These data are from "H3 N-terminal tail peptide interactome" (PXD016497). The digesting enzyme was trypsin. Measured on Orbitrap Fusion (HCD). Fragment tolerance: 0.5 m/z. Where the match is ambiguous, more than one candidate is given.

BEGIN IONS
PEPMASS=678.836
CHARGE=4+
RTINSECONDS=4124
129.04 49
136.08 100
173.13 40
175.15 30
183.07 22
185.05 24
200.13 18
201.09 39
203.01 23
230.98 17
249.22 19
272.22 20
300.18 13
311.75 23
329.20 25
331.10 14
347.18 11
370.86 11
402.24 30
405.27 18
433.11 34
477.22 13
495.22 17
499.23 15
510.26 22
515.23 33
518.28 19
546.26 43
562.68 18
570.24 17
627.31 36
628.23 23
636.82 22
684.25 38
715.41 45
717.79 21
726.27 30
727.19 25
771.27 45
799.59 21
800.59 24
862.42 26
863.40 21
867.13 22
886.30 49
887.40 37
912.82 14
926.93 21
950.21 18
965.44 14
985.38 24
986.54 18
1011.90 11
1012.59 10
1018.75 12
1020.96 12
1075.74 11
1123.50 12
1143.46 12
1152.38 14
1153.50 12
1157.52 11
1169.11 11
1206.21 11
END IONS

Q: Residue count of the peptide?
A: Residues: 25.

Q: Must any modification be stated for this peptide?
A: Yes. Modification entry: oxidation on M6.

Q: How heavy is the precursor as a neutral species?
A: Neutral mass = 4 × (m/z − 1.00728) = 2711.315 Da.

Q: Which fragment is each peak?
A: y1 +R (175.15), y4 +NLP (499.23), y5 +A (570.24), y6 +G (627.31), y7 +G (684.25), y8 +S (771.27), y9 +D (886.30), y10 +V (985.38), b2 +AQ (200.13), b10 (1152.38), b13++ +PCV (726.27), b5-H2O (495.22), immonium Y (136.08), y10 13C (986.54), b10 13C (1153.50)

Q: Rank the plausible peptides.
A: AQEIAM(+15.99)QNHLPCVYLVDSGGANLPR, probability 0.99

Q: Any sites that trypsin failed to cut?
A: No missed cleavages.

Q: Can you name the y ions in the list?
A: y1, y4, y5, y6, y7, y8, y9 and y10.